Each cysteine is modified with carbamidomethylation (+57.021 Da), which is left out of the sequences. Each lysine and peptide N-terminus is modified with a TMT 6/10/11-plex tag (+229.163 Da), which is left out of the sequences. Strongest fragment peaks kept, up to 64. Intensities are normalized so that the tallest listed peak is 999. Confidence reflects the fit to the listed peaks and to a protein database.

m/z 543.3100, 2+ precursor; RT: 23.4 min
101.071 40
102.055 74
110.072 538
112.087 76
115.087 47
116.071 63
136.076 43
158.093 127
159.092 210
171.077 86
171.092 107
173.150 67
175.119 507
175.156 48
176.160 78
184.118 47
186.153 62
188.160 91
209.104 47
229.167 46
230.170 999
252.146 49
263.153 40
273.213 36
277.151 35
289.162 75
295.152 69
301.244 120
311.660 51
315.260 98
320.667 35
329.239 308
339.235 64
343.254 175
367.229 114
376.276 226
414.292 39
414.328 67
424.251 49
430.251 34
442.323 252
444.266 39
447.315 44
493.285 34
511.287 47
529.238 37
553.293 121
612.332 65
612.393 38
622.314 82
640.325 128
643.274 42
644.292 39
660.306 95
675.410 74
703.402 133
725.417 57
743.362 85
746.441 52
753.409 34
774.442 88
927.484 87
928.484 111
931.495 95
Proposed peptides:
- IVTCAHR [95%]
Mods: only the fixed ones
Chemical formula: C43[13C]4H81N14[15N]O12S
Calculated monoisotopic mass: 1084.6014 Da
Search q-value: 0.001
Measured neutral mass: 1084.605 Da
Residues the ladder does not order: T3-C4
What each peak is:
101.071 40 ?
102.055 74 ?
110.072 538 imm H
112.087 76 imm R-NH3
115.087 47 ?
116.071 63 ?
136.076 43 ?
158.093 127 y1-NH3
159.092 210 ?
171.077 86 ?
171.092 107 ?
173.150 67 ?
175.119 507 y1
175.156 48 ?
176.160 78 ?
184.118 47 ?
186.153 62 ?
188.160 91 ?
209.104 47 ?
229.167 46 ?
230.170 999 cleaved tag
252.146 49 ?
263.153 40 ?
273.213 36 ?
277.151 35 ?
289.162 75 ?
295.152 69 y2-NH3
301.244 120 ?
311.660 51 ?
315.260 98 a1
320.667 35 ?
329.239 308 ?
339.235 64 ?
343.254 175 b1
367.229 114 ?
376.276 226 ?
414.292 39 ?
414.328 67 a2
424.251 49 ?
430.251 34 ?
442.323 252 b2
444.266 39 ?
447.315 44 ?
493.285 34 ?
511.287 47 ?
529.238 37 ?
553.293 121 ?
612.332 65 ?
612.393 38 ?
622.314 82 ?
640.325 128 ?
643.274 42 ?
644.292 39 y5
660.306 95 ?
675.410 74 a4
703.402 133 b4
725.417 57 ?
743.362 85 y6
746.441 52 a5
753.409 34 ?
774.442 88 b5
927.484 87 ?
928.484 111 ?
931.495 95 ?

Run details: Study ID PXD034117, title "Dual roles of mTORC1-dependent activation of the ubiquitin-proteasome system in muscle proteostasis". Taxon: Mus musculus. Conditions of this sample: material: skeletal muscle. Proteolytic enzyme: trypsin. Source instrument: Q Exactive HF.